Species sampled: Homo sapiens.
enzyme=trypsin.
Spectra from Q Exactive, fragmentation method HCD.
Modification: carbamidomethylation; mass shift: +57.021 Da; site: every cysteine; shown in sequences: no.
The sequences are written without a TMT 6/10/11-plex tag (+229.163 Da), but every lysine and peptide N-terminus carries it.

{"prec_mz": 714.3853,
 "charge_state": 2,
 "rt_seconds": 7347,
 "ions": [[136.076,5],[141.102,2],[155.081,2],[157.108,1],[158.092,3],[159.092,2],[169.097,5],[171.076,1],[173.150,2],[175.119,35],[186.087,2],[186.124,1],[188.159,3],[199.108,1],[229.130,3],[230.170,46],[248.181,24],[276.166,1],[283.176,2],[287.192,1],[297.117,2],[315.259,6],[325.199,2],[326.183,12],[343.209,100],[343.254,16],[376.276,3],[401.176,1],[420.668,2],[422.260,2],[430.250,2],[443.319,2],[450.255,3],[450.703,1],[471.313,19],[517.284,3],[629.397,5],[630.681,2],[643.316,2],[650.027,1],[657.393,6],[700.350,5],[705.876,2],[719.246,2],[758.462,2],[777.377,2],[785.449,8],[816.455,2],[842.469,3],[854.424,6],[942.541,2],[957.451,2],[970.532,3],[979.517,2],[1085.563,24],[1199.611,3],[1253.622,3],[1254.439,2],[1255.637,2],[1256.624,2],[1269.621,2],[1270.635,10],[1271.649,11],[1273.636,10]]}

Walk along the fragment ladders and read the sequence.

Precursor: m/z 714.3853; charge: 2+; neutral mass: 1426.756 Da.

y series | from C-terminus | start H2O + H+ (19.018):
y1 175.119: +156.101 = R
y3 343.209: +168.090 = possibly A + P
y? 643.316: +300.107 = possibly H + Y, or N + W
y? 957.451: +314.135 = possibly Q + W
Whole peptide (MH+) minus the last y ion: 470.31 = possibly L/I + Q, after taking off the terminal +229.16

b ladder as read from the N-terminus, with a proton (1.007) as the base:
b1 343.254: +342.247 = L/I with the terminal +229.16
b2 471.313: +128.059 = Q
b3 657.393: +186.080 = W
b4 785.449: +128.056 = Q
b5 842.469: +57.020 = G
b6 970.532: +128.063 = Q
b7 1085.563: +115.031 = D
End of the b ladder to MH+ - H2O: 324.19 = a stretch that the mass alone does not identify

That gives LQWQGQD[168.090]R; these steps do not settle the rest. L stands for leucine or isoleucine, which have the same mass.

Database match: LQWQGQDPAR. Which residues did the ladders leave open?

168.090 Da is PA, whose residues add up to 168.090.
The peptide's calculated mass is 1426.752 Da.

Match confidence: 99%
Ion assignments: 175.119 y1, 343.209 y3, 643.316 y6, 957.451 y8, 343.254 b1, 471.313 b2, 657.393 b3, 785.449 b4, 842.469 b5, 970.532 b6, 1085.563 b7, 157.108 y1-18, 158.092 y1-17, 229.130 y2-17, 325.199 y3-18, 326.183 y3-17, 315.259 a1, 443.319 a2, 629.397 a3, 942.541 a6, 705.876 precursor-17^2+, 141.102 int PA-28, 169.097 int PA, 186.087 int QG, 159.092 imm W, 230.170 cleaved tag